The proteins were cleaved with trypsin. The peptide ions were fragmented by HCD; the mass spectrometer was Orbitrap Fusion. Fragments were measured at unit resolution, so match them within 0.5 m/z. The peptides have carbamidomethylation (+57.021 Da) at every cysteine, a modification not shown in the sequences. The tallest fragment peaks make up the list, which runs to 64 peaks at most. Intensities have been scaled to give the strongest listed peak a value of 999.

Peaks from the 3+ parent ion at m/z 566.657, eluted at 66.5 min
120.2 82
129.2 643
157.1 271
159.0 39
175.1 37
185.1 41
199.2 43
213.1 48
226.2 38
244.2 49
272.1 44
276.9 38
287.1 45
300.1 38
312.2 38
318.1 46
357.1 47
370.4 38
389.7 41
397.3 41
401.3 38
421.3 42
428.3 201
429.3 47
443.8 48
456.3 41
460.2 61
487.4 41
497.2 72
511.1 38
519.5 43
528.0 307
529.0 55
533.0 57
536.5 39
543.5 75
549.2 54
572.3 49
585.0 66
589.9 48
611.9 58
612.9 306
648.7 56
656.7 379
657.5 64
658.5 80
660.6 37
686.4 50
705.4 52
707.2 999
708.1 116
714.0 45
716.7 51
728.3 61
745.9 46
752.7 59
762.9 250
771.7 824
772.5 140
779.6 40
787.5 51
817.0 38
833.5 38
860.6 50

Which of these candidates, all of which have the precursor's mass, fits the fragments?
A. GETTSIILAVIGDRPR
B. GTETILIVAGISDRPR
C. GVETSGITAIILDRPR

The peptide is GVETSGITAIILDRPR (C). For the b and y ions, the match counts are 8 for A, 8 for B and 12 for C.

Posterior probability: 99%
Identified fragments: 707.2: y13++, 771.7: y14++, 129.2: a2, 656.7: y12++ or y5, 528.0: y9++, 612.9: y11++, 157.1: b2, 762.9: b15++ or y14-H2O++, 428.3: y3, 543.5: y4, 429.3: y3 isotope